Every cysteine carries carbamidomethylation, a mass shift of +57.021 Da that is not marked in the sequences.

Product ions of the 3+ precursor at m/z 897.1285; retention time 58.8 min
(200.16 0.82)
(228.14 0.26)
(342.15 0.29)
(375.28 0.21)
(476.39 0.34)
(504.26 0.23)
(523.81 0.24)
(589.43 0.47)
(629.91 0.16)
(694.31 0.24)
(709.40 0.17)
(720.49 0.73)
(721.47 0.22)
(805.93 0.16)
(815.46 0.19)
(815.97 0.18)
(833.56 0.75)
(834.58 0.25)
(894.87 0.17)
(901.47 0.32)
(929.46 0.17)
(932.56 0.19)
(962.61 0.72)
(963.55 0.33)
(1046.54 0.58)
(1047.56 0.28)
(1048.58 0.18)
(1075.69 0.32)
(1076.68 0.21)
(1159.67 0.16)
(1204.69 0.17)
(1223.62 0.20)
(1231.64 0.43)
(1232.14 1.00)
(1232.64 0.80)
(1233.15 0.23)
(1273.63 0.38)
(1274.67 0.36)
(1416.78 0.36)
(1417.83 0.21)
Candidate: NLPGPDHPFALNPDELELMITSIR
Probability correct: 0.99
Runners-up: none close
Mods: none | Molecular formula: C120H189N31O37S | Backbone bonds with an ion: 12 of 23 | Species: Nitrosopumilus maritimus | Measured neutral mass: 2688.364 Da | Order taken from the database: N1-L2, P3-A10, P13-D14, S22-R24
Interpreted peaks:
y(3)	375.28
y(4)	476.39
y(5)	589.43
y(6)	720.49
y(7)	833.56
y(8)	962.61
y(9)	1075.69
y(10)	1204.69
y(12)	1416.78
y(22)++	1231.64
b(2)	228.14
b(10)	1046.54
b(10)++	523.81
b(11)	1159.67
b(12)	1273.63
a(2)	200.16
y(7)-H2O or y(22)-H2O+++	815.46
y(6) iso1	721.47
y(7) iso1	834.58
y(8) iso1	963.55
b(10) iso1	1047.56
y(9) iso1	1076.68
b(12) iso1	1274.67
y(12) iso1	1417.83

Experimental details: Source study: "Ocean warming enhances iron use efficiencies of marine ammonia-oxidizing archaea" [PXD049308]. Organism of origin: Nitrosopumilus maritimus SCM1. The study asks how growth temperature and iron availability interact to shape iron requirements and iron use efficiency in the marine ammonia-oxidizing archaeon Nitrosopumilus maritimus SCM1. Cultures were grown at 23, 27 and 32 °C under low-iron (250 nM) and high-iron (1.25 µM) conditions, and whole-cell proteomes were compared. Recorded for this sample: strain: SCM1; material: whole cells; medium: trace metal clean medium with 1 mM ammonia. Digestion of the proteins employed trypsin. What were the spectra measured on? Orbitrap Fusion. Fragment m/z values are accurate only to about 0.5.